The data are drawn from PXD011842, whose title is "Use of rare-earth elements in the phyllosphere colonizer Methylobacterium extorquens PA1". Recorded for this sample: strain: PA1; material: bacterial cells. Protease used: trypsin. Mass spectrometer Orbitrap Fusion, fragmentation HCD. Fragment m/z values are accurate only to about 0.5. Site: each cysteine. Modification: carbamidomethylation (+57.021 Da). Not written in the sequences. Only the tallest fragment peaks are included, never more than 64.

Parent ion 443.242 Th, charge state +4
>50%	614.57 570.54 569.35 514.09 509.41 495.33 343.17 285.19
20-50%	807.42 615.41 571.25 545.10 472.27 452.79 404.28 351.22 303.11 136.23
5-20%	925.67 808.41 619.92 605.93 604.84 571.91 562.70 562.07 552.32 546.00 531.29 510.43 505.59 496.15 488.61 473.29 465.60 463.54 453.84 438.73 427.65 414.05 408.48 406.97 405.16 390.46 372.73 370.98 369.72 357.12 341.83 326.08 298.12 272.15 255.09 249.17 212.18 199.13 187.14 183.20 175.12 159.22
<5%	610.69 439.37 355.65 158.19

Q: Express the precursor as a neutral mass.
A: Taking the proton mass 1.00728 off the m/z and then multiplying by 4 gives 1768.939 Da.

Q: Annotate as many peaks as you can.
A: 175.12 y1, 272.15 y2, 343.17 y3, 472.27 y4, 569.35 y5, 285.19 y5 2+, 341.83 y6 2+, 807.42 b8, 404.28 b8 2+, 452.79 b9 2+, 509.41 b10 2+, 545.10 b11 2+, 158.19 y1-NH3, 255.09 y2-NH3, 552.32 y5-NH3, 249.17 a2, 438.73 precursor-H2O 4+, 473.29 y4 M+1, 808.41 b8 M+1

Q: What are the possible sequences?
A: YLAHAHGGPLALPEAPR (99%)